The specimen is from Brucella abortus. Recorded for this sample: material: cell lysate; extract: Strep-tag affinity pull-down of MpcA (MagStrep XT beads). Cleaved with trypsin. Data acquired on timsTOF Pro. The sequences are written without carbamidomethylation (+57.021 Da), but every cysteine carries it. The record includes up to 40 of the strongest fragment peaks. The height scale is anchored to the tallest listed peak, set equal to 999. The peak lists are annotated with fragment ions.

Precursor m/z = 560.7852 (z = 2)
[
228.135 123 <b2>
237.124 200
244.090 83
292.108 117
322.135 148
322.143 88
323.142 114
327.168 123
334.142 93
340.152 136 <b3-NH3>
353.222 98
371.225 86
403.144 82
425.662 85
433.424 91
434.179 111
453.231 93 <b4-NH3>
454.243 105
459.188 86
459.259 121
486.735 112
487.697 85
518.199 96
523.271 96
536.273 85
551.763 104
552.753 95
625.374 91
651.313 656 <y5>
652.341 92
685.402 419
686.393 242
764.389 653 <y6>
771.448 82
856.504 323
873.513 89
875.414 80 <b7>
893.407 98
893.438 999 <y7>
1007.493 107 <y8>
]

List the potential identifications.
LNELEEFAR - 99%

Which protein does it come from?
PNPLA domain-containing protein (BruAb1_1082, Q57D59), residues 85 to 93.